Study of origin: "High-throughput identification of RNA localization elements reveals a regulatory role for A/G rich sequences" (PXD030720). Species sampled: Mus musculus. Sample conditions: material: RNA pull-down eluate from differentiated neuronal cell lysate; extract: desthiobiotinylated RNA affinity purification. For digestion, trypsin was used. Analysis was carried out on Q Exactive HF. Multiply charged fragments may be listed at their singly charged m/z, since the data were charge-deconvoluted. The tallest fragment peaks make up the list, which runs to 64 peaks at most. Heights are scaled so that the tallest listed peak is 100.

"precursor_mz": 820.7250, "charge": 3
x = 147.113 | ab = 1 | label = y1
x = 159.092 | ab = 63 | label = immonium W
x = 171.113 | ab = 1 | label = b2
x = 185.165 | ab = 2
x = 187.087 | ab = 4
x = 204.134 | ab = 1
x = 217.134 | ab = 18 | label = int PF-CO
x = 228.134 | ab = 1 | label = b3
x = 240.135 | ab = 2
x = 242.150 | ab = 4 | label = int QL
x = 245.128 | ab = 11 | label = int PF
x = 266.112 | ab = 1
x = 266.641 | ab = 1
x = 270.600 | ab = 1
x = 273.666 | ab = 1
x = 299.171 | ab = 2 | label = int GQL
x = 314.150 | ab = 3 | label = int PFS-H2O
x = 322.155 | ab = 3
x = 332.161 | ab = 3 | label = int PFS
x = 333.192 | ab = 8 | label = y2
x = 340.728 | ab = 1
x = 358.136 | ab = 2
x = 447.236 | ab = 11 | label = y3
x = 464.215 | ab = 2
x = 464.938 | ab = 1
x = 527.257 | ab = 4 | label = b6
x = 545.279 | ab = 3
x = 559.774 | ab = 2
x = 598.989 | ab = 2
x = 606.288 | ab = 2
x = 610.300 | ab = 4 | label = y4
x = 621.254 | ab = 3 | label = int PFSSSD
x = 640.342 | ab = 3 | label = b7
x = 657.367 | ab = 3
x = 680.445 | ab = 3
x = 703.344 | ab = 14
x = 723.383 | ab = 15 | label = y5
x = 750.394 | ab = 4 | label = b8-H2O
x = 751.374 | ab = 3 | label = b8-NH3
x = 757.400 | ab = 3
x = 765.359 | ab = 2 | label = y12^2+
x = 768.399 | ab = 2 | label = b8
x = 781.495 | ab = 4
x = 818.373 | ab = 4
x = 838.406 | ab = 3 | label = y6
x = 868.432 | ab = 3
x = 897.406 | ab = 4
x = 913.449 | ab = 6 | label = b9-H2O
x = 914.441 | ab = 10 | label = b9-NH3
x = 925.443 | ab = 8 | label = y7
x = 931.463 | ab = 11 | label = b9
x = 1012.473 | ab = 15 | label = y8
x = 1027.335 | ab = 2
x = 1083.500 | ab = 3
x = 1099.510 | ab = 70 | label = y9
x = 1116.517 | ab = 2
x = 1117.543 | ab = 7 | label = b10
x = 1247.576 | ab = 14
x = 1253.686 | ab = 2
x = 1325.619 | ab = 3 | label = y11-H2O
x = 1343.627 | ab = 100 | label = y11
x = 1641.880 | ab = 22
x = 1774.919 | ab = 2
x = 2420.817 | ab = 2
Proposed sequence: LGGNGQLQYWPFSSSDLYNWK
Chance of being right: 99%
Elemental formula: C115H158N28O33
Calculated mass: 2459.1546 Da
Intensity explained: 77%
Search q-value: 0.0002
Order not fixed by the main ion series: L1-G2, N4-Q6, P11-F12